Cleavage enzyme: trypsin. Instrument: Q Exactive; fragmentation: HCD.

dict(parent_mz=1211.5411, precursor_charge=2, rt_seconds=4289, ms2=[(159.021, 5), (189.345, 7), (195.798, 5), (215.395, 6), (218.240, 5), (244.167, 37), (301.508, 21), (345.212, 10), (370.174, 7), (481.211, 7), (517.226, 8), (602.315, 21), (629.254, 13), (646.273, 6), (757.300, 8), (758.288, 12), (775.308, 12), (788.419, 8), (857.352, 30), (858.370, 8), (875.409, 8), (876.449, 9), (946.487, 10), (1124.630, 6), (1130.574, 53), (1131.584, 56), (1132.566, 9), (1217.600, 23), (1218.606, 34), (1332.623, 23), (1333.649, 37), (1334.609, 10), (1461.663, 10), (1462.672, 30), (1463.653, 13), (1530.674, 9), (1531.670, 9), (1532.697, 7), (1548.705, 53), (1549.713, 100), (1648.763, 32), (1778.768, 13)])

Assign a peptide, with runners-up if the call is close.
ANTTEEEVSEDSPSASSVEQTPK
How sure: confident

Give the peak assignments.
244.167 (y2+), 345.212 (y3+), 370.174 (b4-H2O+), 517.226 (b5+), 602.315 (y5+), 646.273 (b6+), 757.300 (b7-H2O+), 758.288 (b7-NH3+), 775.308 (b7+), 788.419 (y7+), 857.352 (b8-NH3+), 946.487 (y9+), 1130.574 (y11+), 1131.584 (y11+ iso1), 1217.600 (y12+), 1332.623 (y13+), 1461.663 (y14+), 1530.674 (y15-H2O+), 1531.670 (y15-NH3+), 1548.705 (y15+)